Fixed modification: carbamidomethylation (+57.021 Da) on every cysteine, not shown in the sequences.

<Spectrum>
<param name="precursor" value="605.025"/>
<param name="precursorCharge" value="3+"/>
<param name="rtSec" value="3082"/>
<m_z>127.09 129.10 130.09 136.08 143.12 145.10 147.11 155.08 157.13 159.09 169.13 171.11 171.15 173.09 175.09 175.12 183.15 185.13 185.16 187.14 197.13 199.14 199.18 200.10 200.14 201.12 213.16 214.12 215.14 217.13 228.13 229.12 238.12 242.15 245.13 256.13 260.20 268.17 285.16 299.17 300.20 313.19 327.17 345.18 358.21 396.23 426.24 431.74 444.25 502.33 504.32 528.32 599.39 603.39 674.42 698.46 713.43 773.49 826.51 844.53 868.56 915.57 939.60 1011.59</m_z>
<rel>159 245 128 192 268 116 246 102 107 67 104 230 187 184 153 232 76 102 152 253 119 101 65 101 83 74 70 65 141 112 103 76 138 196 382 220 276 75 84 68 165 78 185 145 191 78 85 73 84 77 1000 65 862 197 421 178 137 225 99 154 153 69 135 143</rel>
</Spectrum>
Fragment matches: 147.11 = y1 +K | 260.20 = y2 +I | 504.32 = y4 +PF | 603.39 = y5 +V | 674.42 = y6 +A | 773.49 = y7 +V | 844.53 = y8 +A | 915.57 = y9 +A | 173.09 = b2 +AT | 345.18 = b4 +TA | 444.25 = b5 +V | 129.10 = y1-H2O | 130.09 = y1-NH3 | 155.08 = b2-H2O | 256.13 = b3-H2O | 327.17 = b4-H2O | 426.24 = b5-H2O | 145.10 = a2 | 200.10 = int GAA | 214.12 = int VGG | 228.13 = int GGL | 242.15 = int LGA | 268.17 = int AVP | 285.16 = int GGLG | 299.17 = int GLGA | 313.19 = int VVGG | 358.21 = int PFI
Candidate sequences:
1. ATTAVVGGLGAAAVAVPFIK (confidence 99%)
Modified residues: none; Intensity explained: 46%; Measured neutral mass: 1812.053 Da; Residues the ladder does not order: A1-T2, T3-A4, V6-A11, P17-F18

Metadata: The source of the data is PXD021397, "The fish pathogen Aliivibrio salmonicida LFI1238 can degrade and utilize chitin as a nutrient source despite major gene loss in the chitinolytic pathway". In terms of species, the sample is from Aliivibrio salmonicida LFI1238. Sample details: strain: LFI1238; medium: minimal medium with 1% beta-chitin as sole carbon source; time: mid-exponential phase. Digestion of the proteins employed trypsin. Spectra were recorded on Q Exactive using HCD fragmentation.